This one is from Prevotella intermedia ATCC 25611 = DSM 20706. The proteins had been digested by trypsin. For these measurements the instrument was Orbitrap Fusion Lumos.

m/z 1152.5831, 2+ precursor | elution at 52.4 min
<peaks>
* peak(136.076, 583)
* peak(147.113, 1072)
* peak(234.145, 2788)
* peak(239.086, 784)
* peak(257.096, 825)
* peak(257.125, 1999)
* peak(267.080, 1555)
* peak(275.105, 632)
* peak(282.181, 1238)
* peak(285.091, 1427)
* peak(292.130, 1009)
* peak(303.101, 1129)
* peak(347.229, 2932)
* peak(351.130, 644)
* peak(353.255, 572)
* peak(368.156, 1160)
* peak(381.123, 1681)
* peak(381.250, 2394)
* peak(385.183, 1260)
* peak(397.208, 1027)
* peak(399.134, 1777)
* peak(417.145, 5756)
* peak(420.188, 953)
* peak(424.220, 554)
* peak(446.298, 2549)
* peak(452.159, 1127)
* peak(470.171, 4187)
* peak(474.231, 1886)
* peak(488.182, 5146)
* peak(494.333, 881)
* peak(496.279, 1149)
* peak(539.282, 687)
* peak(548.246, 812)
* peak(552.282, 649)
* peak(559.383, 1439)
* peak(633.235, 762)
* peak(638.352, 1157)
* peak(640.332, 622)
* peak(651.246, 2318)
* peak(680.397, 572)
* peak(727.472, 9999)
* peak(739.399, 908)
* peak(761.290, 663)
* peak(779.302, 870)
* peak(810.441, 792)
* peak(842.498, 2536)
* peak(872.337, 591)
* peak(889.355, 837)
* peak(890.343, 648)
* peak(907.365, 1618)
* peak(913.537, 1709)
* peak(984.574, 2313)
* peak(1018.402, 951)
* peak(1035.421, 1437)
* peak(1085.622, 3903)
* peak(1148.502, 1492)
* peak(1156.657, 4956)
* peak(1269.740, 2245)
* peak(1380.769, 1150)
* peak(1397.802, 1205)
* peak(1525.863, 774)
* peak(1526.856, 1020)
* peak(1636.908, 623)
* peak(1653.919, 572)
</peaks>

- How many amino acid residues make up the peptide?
  Residues: 21.

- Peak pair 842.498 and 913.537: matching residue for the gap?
  The peaks are 71.039 apart, matching alanine (A) with residue mass 71.037.

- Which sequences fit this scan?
  1. (+26.02)-EM(+15.99)NAYQQQLATAADPALVISK | 0.85

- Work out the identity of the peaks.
  147.113 y(1)
234.145 y(2)
347.229 y(3)
446.298 y(4)
559.383 y(5)
727.472 y(7)
842.498 y(8)
913.537 y(9)
984.574 y(10)
1085.622 y(11)
1156.657 y(12)
1269.740 y(13)
1397.802 y(14)
1525.863 y(15)
1653.919 y(16)
303.101 b(2)
417.145 b(3)
488.182 b(4)
651.246 b(5)
779.302 b(6)
907.365 b(7)
1035.421 b(8)
1148.502 b(9)
1380.769 y(14)-17
285.091 b(2)-18
399.134 b(3)-18
470.171 b(4)-18
633.235 b(5)-18
761.290 b(6)-18
889.355 b(7)-18
890.343 b(7)-17
1018.402 b(8)-17
275.105 a(2)
257.125 int QQ
282.181 int PAL
292.130 int YQ
381.250 int PALV
385.183 int QQQ
397.208 int DPAL
420.188 int YQQ
494.333 int PALVI
548.246 int YQQQ
136.076 imm(Y)
1526.856 y(15) iso1

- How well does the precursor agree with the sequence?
  Error +2.1 ppm vs. calculated m/z 1152.5807.

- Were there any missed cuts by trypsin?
  There are none.

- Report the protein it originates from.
  Peptidylprolyl isomerase (CTM58_10190, A0A2M8TQB0), residues 280 to 300 (shared; other genes: 1).